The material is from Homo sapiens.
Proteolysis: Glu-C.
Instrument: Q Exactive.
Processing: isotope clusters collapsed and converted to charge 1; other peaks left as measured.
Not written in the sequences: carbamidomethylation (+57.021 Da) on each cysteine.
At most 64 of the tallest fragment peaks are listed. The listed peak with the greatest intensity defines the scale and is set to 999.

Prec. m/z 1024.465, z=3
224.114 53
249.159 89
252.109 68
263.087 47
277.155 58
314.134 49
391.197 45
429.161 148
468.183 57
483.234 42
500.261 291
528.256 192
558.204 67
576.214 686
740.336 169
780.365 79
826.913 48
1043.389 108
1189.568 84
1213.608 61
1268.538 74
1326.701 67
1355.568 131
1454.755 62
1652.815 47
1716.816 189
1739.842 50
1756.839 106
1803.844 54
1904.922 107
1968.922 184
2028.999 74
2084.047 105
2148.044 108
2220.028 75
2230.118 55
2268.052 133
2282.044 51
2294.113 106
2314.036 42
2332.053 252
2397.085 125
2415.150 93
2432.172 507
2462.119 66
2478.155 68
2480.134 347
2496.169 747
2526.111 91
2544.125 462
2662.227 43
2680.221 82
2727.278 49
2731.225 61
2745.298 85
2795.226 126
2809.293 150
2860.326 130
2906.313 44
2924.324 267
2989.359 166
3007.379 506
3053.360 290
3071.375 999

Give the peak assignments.
y2 +DE at 263.087, y5 +PSE at 576.214, y9 at 1043.389, y11 +PK at 1268.538, y12 +S at 1355.568, y20 at 2332.053, y22 +PD at 2544.125, y24 +NH at 2795.226, b2 +LY at 277.155, b3 +N at 391.197, b4 +H at 528.256, b6 +PD at 740.336, b10 at 1213.608, b11 +L at 1326.701, b12 +Q at 1454.755, b14 +M[+15.9949]D at 1716.816, b15 +S at 1803.844, b17 +PK at 2028.999, b19 +HQ at 2294.113, b21 +SD at 2496.169, b24 +PSE at 2809.293, b25 +D at 2924.324, y5-H2O at 558.204, y20-CH4SO at 2268.052, y20-H2O at 2314.036, y22-CH4SO at 2480.134, y22-H2O at 2526.111, y24-CH4SO at 2731.225, b14-CH4SO at 1652.815, b15-CH4SO at 1739.842, b18-H2O at 2148.044, b19-CH4SO at 2230.118, b21-CH4SO at 2432.172, b21-H2O at 2478.155, b23-H2O at 2662.227, b24-CH4SO at 2745.298, b25-CH4SO at 2860.326, b25-H2O at 2906.313, a2 at 249.159, a4 at 500.261, precursor at 3071.375, internal NH-CO at 224.114, internal NH at 252.109, internal PSE at 314.134, internal DPSE at 429.161, internal HQSD at 468.183

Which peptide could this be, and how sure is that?
1. LYNHPDVRAFLQM[+15.9949]DSPKHQSDPSEDE (firm)

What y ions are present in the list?
y2, y5, y9, y11, y12, y20, y22 and y24.